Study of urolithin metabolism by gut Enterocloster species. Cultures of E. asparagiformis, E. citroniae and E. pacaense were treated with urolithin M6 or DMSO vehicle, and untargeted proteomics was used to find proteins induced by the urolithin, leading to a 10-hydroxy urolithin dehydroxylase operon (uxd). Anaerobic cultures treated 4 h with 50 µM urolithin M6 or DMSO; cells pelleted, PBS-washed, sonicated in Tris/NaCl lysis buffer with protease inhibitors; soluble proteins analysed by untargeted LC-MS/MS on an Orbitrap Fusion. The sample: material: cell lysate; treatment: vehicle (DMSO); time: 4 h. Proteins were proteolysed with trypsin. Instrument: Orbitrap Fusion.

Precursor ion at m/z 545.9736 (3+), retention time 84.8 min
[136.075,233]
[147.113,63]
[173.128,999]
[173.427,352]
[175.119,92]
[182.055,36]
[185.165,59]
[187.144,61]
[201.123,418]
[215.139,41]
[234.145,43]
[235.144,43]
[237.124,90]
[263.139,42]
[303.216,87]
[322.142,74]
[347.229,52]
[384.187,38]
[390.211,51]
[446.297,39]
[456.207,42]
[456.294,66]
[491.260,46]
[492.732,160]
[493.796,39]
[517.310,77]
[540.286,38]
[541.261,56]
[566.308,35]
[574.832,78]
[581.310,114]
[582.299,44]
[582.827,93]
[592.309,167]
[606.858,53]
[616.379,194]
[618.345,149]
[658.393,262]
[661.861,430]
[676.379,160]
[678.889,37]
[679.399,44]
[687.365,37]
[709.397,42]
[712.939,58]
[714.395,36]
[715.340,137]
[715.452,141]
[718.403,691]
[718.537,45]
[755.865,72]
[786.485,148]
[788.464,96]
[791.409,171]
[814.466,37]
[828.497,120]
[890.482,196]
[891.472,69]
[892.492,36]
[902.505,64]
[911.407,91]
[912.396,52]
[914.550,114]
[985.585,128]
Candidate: TVISSYAQAVVVDRK, high
Modifications: none; Formula: C72H122N20O23; Calculated mass: 1634.8992 Da; Share of listed intensity explained: 52%; Bonds covered: 12 of 14; Observed mass: 1634.899 Da
Explained peaks:
[136.075,233] = imm Y
[147.113,63] = y1
[173.128,999] = a2
[173.427,352] = unknown
[175.119,92] = unknown
[182.055,36] = unknown
[185.165,59] = unknown
[187.144,61] = unknown
[201.123,418] = b2
[215.139,41] = unknown
[234.145,43] = unknown
[235.144,43] = unknown
[237.124,90] = unknown
[263.139,42] = unknown
[303.216,87] = y2
[322.142,74] = int. SYA
[347.229,52] = unknown
[384.187,38] = unknown
[390.211,51] = unknown
[446.297,39] = unknown
[456.207,42] = unknown
[456.294,66] = unknown
[491.260,46] = unknown
[492.732,160] = unknown
[493.796,39] = unknown
[517.310,77] = y4
[540.286,38] = unknown
[541.261,56] = unknown
[566.308,35] = y10-NH3(2+)
[574.832,78] = y10(2+)
[581.310,114] = unknown
[582.299,44] = unknown
[582.827,93] = unknown
[592.309,167] = unknown
[606.858,53] = unknown
[616.379,194] = y5
[618.345,149] = y11(2+)
[658.393,262] = unknown
[661.861,430] = y12(2+)
[676.379,160] = unknown
[678.889,37] = unknown
[679.399,44] = unknown
[687.365,37] = unknown
[709.397,42] = y13-H2O(2+)
[712.939,58] = unknown
[714.395,36] = unknown
[715.340,137] = unknown
[715.452,141] = y6
[718.403,691] = y13(2+)
[718.537,45] = unknown
[755.865,72] = unknown
[786.485,148] = y7
[788.464,96] = unknown
[791.409,171] = unknown
[814.466,37] = unknown
[828.497,120] = unknown
[890.482,196] = unknown
[891.472,69] = unknown
[892.492,36] = unknown
[902.505,64] = unknown
[911.407,91] = unknown
[912.396,52] = unknown
[914.550,114] = y8
[985.585,128] = y9